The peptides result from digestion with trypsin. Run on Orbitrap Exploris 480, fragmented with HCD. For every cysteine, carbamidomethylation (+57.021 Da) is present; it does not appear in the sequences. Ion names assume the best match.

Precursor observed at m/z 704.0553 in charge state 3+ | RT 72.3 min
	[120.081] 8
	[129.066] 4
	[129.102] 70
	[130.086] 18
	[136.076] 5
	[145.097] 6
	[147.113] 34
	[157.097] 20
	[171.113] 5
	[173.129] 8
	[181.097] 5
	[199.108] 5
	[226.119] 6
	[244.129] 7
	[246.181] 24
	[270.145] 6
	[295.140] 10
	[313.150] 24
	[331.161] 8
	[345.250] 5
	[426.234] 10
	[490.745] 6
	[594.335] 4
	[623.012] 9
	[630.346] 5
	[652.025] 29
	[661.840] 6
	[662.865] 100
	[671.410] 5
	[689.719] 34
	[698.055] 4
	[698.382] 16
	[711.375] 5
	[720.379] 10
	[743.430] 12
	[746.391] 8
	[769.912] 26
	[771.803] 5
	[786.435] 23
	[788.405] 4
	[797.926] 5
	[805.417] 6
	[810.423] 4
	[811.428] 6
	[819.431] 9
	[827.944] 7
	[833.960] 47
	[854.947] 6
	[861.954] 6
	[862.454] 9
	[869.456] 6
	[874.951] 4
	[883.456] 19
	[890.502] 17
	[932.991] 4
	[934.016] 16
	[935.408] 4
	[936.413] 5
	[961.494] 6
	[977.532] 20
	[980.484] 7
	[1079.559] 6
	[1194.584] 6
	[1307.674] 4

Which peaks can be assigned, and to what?
y(1) +K at 147.11 | y(2) +V at 246.18 | y(3) +V at 345.25 | y(3)(2+) at 173.13 | y(11)(2+) at 662.87 | y(12)(2+) +D at 720.38 | y(13)(2+) +V at 769.91 | y(14)(2+) +K at 833.96 | y(15)(2+) +I at 890.50 | y(16)(2+) +S at 934.02 | y(16)(3+) at 623.01 | y(17)(2+) +S at 977.53 | y(17)(3+) at 652.03 | b(1) +(+43.01)-L at 157.10 | b(2) +S at 244.13 | b(3) +S at 331.16 | b(6) +IKV at 671.41 | b(7) +D at 786.44 | b(14)(2+) at 819.43 | b(15)(2+) +Q at 883.46 | b(16)(2+) +V at 932.99 | y(1)-NH3 at 130.09 | y(12)-H2O(2+) at 711.38 | b(2)-H2O at 226.12 | b(3)-H2O at 313.15 | b(4)-H2O at 426.23 | b(13)-H2O(2+) at 746.39 | b(14)-H2O(2+) at 810.42 | b(15)-NH3(2+) at 874.95 | a(1) at 129.10 | parent-H2O(3+) at 698.06 | parent-NH3(3+) at 698.38 | imm(Y) at 136.08

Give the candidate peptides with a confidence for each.
(+43.01)-LSSIKVDTRYTTTQQVVK
Probability correct: 0.85
Competing matches: another sequence or form (0.15)